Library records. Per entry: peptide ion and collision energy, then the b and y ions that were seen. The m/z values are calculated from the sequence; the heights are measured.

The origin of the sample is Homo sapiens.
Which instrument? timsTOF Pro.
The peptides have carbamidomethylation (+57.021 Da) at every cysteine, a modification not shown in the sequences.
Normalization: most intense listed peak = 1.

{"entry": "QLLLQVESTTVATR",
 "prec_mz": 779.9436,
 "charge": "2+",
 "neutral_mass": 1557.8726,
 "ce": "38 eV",
 "peak_list": [[242.1499,0.700,"b(2)"],[276.1666,1.000,"y(2)"],[355.2340,0.558,"b(3)"],[596.3766,0.533,"b(5)"],[648.3675,0.733,"y(6)"],[735.3995,0.592,"y(7)"],[864.4421,0.533,"y(8)"],[963.5106,0.692,"y(9)"],[1091.5691,0.608,"y(10)"],[1204.6532,0.175,"y(11)"],[1317.7373,0.400,"y(12)"]]}

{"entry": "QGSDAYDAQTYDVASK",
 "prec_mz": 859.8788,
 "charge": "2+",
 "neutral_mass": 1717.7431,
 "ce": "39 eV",
 "peak_list": [[305.1819,1.000,"y(3)"],[388.1463,0.865,"b(4)"],[519.2773,0.711,"y(5)"],[622.2467,0.827,"b(6)"],[682.3406,0.692,"y(6)"],[737.2737,0.635,"b(7)"],[783.3883,0.692,"y(7)"],[911.4469,0.721,"y(8)"],[936.3694,0.202,"b(9)"],[982.4840,0.711,"y(9)"],[1097.5110,0.404,"y(10)"],[1260.5742,0.308,"y(11)"],[1414.5757,0.539,"b(13)"],[1485.6128,0.183,"b(14)"],[1533.6704,0.789,"y(14)"]]}

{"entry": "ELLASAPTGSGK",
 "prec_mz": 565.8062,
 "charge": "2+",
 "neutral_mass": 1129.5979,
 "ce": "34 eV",
 "peak_list": [[243.1339,0.700,"b(2)"],[348.1878,0.586,"y(4)"],[356.2180,0.336,"b(3)"],[427.2551,0.607,"b(4)"],[449.2354,0.857,"y(5)"],[514.2871,0.414,"b(5)"],[546.2882,0.814,"y(6)"],[585.3243,1.000,"b(6)"],[617.3253,0.579,"y(7)"],[704.3574,0.607,"y(8)"],[775.3945,0.693,"y(9)"],[783.4247,0.571,"b(8)"],[888.4785,0.371,"y(10)"]]}

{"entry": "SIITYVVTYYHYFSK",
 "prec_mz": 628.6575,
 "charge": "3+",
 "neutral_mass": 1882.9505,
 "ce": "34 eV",
 "peak_list": [[504.2347,0.649,"y(7)²⁺"],[544.2766,1.000,"y(4)"],[554.7585,0.679,"y(8)²⁺"],[681.3355,0.366,"y(5)"],[785.8824,0.440,"y(12)²⁺"],[844.3988,0.082,"y(6)"],[1007.4622,0.694,"y(7)"],[1108.5098,0.716,"y(8)"],[1207.5782,0.403,"y(9)"]]}

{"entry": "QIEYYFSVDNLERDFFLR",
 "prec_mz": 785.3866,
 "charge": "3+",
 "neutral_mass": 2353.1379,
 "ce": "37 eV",
 "peak_list": [[371.1925,0.639,"b(3)"],[534.2559,0.557,"b(4)"],[582.3398,0.532,"y(4)"],[605.3224,0.620,"y(9)²⁺"],[662.8359,0.570,"y(10)²⁺"],[712.3701,0.576,"y(11)²⁺"],[755.8860,0.614,"y(12)²⁺"],[829.3965,0.639,"b(13)²⁺"],[829.4203,0.646,"y(13)²⁺"],[910.9520,0.791,"y(14)²⁺"],[992.4836,0.747,"y(15)²⁺"],[1057.0049,1.000,"y(16)²⁺"]]}

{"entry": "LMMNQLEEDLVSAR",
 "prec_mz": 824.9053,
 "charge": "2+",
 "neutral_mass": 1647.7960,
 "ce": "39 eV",
 "peak_list": [[333.1881,0.468,"y(3)"],[376.1723,0.645,"b(3)"],[432.2565,0.814,"y(4)"],[490.2152,0.581,"b(4)"],[545.3406,0.629,"y(5)"],[618.2738,0.557,"b(5)"],[660.3675,1.000,"y(6)"],[731.3578,0.637,"b(6)"],[789.4101,0.653,"y(7)"],[860.4005,0.274,"b(7)"],[918.4527,0.936,"y(8)"],[1031.5367,0.234,"y(9)"],[1159.5953,0.541,"y(10)"],[1273.6383,0.468,"y(11)"],[1404.6787,0.194,"y(12)"]]}

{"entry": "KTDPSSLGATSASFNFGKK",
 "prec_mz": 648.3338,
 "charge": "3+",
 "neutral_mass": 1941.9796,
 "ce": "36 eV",
 "peak_list": [[332.2292,0.368,"y(3)"],[345.1768,0.594,"b(3)"],[365.1925,0.669,"b(7)²⁺"],[442.2296,0.233,"b(4)"],[479.2976,0.436,"y(4)"],[479.7456,1.000,"b(10)²⁺"],[529.2617,0.428,"b(5)"],[616.2937,0.391,"b(6)"],[729.3777,0.519,"b(7)"],[740.4090,0.511,"y(6)"],[786.3992,0.241,"b(8)"],[857.4258,0.421,"y(17)²⁺"],[857.4363,0.158,"b(9)"],[898.4781,0.226,"y(8)"],[958.4840,0.617,"b(10)"],[985.5101,0.677,"y(9)"],[1214.6165,0.180,"y(12)"]]}

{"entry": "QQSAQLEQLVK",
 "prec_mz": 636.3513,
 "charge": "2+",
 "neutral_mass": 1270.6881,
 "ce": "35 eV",
 "peak_list": [[543.2521,0.623,"b(5)"],[616.3665,0.643,"y(5)"],[729.4505,0.633,"y(6)"],[785.3788,0.673,"b(7)"],[857.5091,0.643,"y(7)"],[913.4374,1.000,"b(8)"],[928.5462,0.633,"y(8)"],[1015.5782,0.541,"y(9)"],[1026.5215,0.623,"b(9)"],[1143.6368,0.867,"y(10)"]]}